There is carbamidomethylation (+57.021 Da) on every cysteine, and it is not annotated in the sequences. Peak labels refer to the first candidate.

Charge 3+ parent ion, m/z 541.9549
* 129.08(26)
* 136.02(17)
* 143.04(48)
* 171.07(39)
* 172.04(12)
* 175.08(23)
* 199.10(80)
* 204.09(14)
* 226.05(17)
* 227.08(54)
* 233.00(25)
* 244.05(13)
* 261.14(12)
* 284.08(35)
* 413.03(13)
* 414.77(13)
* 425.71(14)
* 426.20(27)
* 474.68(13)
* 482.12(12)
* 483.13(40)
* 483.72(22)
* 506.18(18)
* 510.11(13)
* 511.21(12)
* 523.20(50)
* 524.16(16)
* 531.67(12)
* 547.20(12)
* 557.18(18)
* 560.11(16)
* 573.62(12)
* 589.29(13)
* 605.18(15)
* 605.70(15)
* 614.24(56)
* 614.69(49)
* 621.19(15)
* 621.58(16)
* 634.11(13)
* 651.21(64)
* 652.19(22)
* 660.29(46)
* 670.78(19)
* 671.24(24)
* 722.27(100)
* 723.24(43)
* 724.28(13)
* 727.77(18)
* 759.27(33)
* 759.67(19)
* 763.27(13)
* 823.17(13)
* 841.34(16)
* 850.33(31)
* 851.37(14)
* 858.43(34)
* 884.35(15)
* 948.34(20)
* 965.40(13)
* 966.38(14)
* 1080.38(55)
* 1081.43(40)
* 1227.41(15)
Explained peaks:
175.08 y1+
523.20 y4+
651.21 y5+
722.27 y6+
850.33 y7+
426.20 y7++
965.40 y8+
483.13 y8++
1080.38 y9+
1227.41 y10+
614.24 y10++
671.24 y11++
727.77 y12++
171.07 b2+
284.08 b3+
506.18 y4-NH3+
948.34 y8-NH3+
531.67 y9-H2O++
605.18 y10-H2O++
884.35 b8-H2O+
143.04 a2+
136.02 Y immonium
524.16 y4+ isotope
652.19 y5+ isotope
723.24 y6+ isotope
851.37 y7+ isotope
1081.43 y9+ isotope
Putative peptide: AVILFN(deam)DKAQGYQR
P(correct): 80%
Alternatives: AVILFNDKAQ(deam)GYQR, 5%
The peaks do not settle the modification site.
Protein match: Uncharacterized protein (Tery_1809, Q114K8) | Precursor neutral mass: 1622.843 Da

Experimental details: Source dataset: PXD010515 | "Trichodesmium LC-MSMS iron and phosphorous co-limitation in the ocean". organism=Trichodesmium erythraeum IMS101. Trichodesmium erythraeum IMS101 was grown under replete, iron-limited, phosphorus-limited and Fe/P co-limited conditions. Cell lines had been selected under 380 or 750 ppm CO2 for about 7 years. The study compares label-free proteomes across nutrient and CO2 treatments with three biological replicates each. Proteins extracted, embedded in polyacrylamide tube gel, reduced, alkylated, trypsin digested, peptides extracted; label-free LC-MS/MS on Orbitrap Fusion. Recorded for this sample: strain: IMS101. The peptides come from proteins digested with trypsin. Acquisition was done on Orbitrap Fusion. Expect fragment mass errors of up to 0.5 m/z.